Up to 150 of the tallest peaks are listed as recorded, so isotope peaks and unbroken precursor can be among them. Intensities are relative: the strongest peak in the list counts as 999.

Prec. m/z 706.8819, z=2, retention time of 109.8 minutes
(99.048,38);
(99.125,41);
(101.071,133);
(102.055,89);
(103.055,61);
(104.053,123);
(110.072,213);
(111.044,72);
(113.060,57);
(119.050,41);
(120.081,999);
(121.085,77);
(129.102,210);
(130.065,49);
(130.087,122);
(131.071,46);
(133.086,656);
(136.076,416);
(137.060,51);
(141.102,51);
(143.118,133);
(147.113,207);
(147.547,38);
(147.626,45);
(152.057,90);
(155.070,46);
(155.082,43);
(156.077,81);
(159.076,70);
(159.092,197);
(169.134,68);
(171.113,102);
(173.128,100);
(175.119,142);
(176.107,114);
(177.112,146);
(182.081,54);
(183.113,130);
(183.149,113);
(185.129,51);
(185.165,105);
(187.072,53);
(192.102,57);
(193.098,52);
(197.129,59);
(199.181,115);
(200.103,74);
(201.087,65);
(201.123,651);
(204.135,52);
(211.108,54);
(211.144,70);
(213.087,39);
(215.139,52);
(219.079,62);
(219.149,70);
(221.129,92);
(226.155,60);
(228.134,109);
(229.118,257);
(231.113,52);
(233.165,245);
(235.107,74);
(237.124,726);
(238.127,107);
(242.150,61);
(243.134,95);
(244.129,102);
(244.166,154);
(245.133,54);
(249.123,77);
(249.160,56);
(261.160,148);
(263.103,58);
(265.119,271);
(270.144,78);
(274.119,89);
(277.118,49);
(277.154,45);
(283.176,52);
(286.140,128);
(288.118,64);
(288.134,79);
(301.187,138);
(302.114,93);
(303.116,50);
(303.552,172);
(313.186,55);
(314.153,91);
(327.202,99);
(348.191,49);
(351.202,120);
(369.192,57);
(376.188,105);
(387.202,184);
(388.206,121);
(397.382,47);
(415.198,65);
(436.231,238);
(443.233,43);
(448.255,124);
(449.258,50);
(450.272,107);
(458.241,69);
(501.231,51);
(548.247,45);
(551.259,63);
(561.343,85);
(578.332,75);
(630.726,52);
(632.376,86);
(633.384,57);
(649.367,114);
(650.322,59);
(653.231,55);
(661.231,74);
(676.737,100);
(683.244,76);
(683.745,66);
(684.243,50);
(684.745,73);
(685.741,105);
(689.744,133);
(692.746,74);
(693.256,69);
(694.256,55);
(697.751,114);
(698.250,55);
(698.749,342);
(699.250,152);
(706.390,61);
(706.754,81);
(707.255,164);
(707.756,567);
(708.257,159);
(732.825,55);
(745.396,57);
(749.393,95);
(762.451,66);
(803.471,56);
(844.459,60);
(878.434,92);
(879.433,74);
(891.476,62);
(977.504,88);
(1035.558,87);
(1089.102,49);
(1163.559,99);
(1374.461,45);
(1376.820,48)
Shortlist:
#1 TYLSWLAQVGFK | 99%
Calculated mass: 1411.7500 Da | Precursor error: -0.5 ppm | Explained intensity: 26% | Backbone bonds with an ion: 8 of 11 | Observed mass: 1411.749 Da | Residues the ladder does not order: T1-Y2, S4-W5, G10-F11
What each peak is: 101.07 imm Q, 120.08 imm F, 121.09 imm F isotope, 129.10 y1-18, 130.09 y1-17, 136.08 imm Y, 147.11 y1, 159.09 imm W, 237.12 a2, 238.13 a2 isotope, 265.12 b2, 277.15 y2-17, 313.19 internal-LAQ, 351.20 y3, 369.19 internal-LSW-18, 387.20 internal-LSW, 450.27 y4, 458.24 internal-SWLA, 578.33 y5, 649.37 y6, 762.45 y7, 1035.56 y9

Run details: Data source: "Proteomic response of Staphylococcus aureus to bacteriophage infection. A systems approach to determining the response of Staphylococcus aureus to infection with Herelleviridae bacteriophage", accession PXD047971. organism=Staphylococcus aureus. The sample: strain: SA191REV (sequence type 239); material: cells; medium: LB. The digest was prepared with trypsin. Spectra from Q Exactive HF.